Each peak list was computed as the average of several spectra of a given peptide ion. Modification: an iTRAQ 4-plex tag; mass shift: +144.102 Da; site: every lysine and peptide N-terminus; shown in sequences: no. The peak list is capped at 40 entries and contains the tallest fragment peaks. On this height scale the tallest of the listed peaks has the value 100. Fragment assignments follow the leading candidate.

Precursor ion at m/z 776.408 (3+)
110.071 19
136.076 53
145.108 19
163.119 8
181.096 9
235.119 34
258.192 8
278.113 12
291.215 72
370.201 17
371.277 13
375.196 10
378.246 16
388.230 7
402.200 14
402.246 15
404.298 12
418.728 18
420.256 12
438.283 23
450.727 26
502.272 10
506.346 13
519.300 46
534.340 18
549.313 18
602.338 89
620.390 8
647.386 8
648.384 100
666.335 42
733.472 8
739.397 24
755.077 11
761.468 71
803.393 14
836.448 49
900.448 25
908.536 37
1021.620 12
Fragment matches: 291.215 [y1 +K]; 519.300 [y3 +NN]; 666.335 [y4 +M(ox)]; 803.393 [y5 +H]; 402.200 [y5(2+)]; 900.448 [y6 +P]; 450.727 [y6(2+)]; 258.192 [b1 +I]; 371.277 [b2 +L]; 534.340 [b3 +Y]; 648.384 [b4 +N]; 761.468 [b5 +L]; 908.536 [b6 +F]; 1021.620 [b7 +L]; 388.230 [y2-NH3]; 502.272 [y3-NH3]; 602.338 [y4-CH4SO]; 739.397 [y5-CH4SO]; 370.201 [y5-CH4SO(2+)]; 836.448 [y6-CH4SO]; 418.728 [y6-CH4SO(2+)]; 506.346 [a3]; 620.390 [a4]; 733.472 [a5]; 755.077 [prec-CH4SO(3+)]; 235.119 [PH internal]; 278.113 [YN internal]; 375.196 [NLF internal]; 110.071 [imm. H]; 136.076 [imm. Y]; 145.108 [cleaved tag]
Potential peptides:
1. ILYNLFLEYNPHM(ox)NNK, probability 99%
Formula: C102[13C]6H163N25[15N]2O28S; Calculated mass: 2326.2024 Da; Intensity explained: 88%; Order not fixed by the main ion series: E8-N10

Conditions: The sample was taken from Plasmodium falciparum. The method of fragmentation was HCD.